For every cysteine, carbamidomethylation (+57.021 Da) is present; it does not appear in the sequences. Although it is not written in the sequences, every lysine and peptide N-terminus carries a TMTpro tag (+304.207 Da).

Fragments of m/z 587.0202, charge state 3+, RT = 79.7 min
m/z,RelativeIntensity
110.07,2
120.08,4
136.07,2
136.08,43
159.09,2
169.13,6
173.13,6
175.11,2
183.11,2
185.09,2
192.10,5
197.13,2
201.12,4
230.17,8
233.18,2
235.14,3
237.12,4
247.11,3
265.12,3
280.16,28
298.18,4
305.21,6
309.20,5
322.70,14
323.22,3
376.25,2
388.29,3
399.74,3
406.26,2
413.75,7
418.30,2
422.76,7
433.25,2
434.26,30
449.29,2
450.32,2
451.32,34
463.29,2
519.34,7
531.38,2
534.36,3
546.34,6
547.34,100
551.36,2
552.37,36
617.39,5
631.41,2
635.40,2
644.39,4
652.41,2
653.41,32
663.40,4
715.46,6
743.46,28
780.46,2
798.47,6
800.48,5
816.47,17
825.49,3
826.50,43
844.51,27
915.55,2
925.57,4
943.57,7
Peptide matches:
1. EIPVTVYTTK 0.99
PTMs: only the fixed ones; Molecular formula: C69[13C]14H137N13[15N]4O23; Precursor mass error: -2.1 ppm; Share of listed intensity explained: 82%; Backbone bonds with an ion: 9 of 9; Species: Homo sapiens; Precursor neutral mass: 1758.039 Da; Residues whose order the peaks leave open: none
Annotation:
136.08,immonium Y
169.13,internal PV-CO
173.13,internal VT-CO
183.11,internal VT-H2O
197.13,internal PV
201.12,internal VT
237.12,internal YT-CO
247.11,internal YT-H2O
265.12,internal YT
280.16,internal PVT-H2O
298.18,internal PVT
305.21,whole tag
399.74,y(4)-H2O(2+)
406.26,a(1)
434.26,b(1)
451.32,y(1)
519.34,a(2)
534.36,y(2)-H2O
547.34,b(2)
552.37,y(2)
635.40,y(3)-H2O
644.39,b(3)
653.41,y(3)
663.40,y(9)(2+)
715.46,a(4)
743.46,b(4)
798.47,y(4)-H2O
816.47,y(4)
826.50,b(5)-H2O
844.51,b(5)
915.55,y(5)
925.57,b(6)-H2O
943.57,b(6)

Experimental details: The sample is from Homo sapiens. The peptides come from proteins digested with trypsin. The spectra come from Orbitrap Exploris 480, and fragmentation was by HCD.